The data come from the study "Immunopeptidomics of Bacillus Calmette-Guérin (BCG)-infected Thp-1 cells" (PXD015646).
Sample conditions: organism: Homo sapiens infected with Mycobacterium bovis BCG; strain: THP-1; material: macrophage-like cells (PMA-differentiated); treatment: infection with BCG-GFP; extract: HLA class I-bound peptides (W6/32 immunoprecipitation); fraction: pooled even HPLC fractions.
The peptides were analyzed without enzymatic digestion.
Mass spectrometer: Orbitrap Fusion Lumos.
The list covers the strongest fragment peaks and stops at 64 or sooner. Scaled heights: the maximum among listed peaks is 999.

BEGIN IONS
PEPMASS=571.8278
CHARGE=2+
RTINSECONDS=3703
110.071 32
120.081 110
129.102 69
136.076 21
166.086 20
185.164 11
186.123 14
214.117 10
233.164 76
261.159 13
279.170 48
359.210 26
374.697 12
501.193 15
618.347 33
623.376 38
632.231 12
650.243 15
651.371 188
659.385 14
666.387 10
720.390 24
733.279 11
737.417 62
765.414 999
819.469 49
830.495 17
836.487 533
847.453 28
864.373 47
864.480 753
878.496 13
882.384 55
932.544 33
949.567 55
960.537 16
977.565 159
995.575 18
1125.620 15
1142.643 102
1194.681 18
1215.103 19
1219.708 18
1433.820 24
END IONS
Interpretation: FPRLHNVLF
Probability: 0.99
Close rivals: none
PTMs: none; Calculated mass: 1141.6396 Da; Share of listed intensity explained: 84%; Bond coverage: 5 of 8; Protein match: Unhealthy ribosome biogenesis protein 2 homolog (URB2, Q14146); Residues: 1367-1375; Neutral mass: 1141.641 Da; Order taken from the database: P2-H5
Marked peaks:
| m/z | ion |
|---|---|
| 166.09 | y1 |
| 279.17 | y2 |
| 995.58 | y8 |
| 651.37 | b5 |
| 765.41 | b6 |
| 864.48 | b7 |
| 977.57 | b8 |
| 261.16 | y2-H2O |
| 374.70 | b6-NH3^2 |
| 847.45 | b7-NH3 |
| 960.54 | b8-NH3 |
| 623.38 | a5 |
| 737.42 | a6 |
| 836.49 | a7 |
| 949.57 | a8 |
| 1142.64 | p |
| 186.12 | NV-CO internal |
| 214.12 | NV internal |
| 618.35 | PRLHN internal |
| 110.07 | imm. H |
| 120.08 | imm. F |